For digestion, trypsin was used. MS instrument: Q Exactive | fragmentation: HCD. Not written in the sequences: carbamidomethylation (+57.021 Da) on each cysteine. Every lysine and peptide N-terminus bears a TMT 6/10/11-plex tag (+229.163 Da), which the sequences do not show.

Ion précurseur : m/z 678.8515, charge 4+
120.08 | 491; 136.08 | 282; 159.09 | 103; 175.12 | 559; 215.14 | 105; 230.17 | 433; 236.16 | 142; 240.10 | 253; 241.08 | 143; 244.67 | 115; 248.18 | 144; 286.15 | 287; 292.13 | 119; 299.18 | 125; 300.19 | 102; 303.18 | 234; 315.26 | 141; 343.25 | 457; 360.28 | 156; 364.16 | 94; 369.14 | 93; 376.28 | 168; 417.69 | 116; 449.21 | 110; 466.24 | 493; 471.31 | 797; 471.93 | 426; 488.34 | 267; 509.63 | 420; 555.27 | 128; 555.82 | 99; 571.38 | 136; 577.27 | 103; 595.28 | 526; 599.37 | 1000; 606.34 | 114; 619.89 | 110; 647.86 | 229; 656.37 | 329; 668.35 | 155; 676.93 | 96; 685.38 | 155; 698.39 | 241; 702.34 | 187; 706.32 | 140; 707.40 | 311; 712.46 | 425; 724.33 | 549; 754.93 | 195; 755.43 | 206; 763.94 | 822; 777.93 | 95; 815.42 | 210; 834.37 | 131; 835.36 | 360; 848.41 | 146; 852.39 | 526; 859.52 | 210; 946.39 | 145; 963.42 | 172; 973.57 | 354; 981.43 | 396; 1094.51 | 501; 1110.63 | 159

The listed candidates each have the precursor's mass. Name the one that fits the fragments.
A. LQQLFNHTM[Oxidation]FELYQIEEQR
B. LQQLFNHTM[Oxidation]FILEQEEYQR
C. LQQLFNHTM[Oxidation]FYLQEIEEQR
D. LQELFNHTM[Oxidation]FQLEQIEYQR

Option B. b and y ions with a match: 11 for A, 17 for B, 11 for C and 6 for D.

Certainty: fairly high, 90%
Assigned peaks: 120.08 is imm F; 136.08 is imm Y; 175.12 is y1; 230.17 is cleaved tag; 286.15 is y2-NH3; 292.13 is internal YQ; 303.18 is y2; 315.26 is a1; 343.25 is b1; 417.69 is y6-H2O^2; 449.21 is y3-NH3; 466.24 is y3; 471.31 is b2; 555.82 is b7^2; 571.38 is a3; 577.27 is y4-H2O; 595.28 is y4; 599.37 is b3; 606.34 is b8^2; 706.32 is y5-H2O; 712.46 is b4; 724.33 is y5; 834.37 is y6-H2O; 835.36 is y6-NH3; 852.39 is y6; 859.52 is b5; 963.42 is y7-H2O; 973.57 is b6; 981.43 is y7; 1094.51 is y8; 1110.63 is b7